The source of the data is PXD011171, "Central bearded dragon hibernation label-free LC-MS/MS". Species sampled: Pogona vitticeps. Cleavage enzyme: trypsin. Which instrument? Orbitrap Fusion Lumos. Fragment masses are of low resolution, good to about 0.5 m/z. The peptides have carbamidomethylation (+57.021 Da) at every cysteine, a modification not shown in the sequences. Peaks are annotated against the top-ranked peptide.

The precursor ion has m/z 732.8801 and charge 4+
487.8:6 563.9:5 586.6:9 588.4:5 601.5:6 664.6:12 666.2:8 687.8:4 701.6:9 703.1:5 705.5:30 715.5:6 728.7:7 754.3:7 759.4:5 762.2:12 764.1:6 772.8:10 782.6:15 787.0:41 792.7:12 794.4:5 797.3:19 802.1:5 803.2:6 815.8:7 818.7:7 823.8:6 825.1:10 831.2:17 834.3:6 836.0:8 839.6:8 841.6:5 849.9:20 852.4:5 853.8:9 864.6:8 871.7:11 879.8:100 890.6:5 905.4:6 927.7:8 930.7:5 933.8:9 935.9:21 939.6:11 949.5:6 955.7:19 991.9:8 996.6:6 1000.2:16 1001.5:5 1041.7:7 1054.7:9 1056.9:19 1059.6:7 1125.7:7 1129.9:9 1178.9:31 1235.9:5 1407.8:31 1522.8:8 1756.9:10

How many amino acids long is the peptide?
The peptide has 27 residues.

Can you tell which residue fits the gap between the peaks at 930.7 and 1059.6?
The residue matching the gap of 128.9 is glutamate (E), residue mass 129.0.

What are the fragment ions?
664.6 (y_6), 792.7 (y_7 +K), 955.7 (y_8 +Y), 1054.7 (y_9 +V), 1125.7 (y_10 +A), 1407.8 (y_13 +PNA), 1522.8 (y_14 +D), 762.2 (y_14++), 1756.9 (y_16 +PH), 586.6 (y_16+++), 935.9 (y_17++ +I), 1000.2 (y_18++ +E), 1056.9 (y_19++ +L), 1178.9 (y_21++ +PF), 1235.9 (y_22++ +N), 939.6 (y_26+++), 930.7 (b_9), 1059.6 (b_10 +E), 1041.7 (b_10-H2O), 728.7 (p-H2O++++)

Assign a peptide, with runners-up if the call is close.
IGNSSNPFLEIPHDPNAAVYKTGFLAR - very strong, 99%

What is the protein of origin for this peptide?
PH and SEC7 domain-containing protein 3 isoform X1 (PSD3, A0A6J0U8K8), residues 733 to 759.

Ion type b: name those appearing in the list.
b9 and b10.

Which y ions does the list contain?
y6, y7, y8, y9, y10, y13, y14, y16, y17, y18, y19, y21, y22 and y26.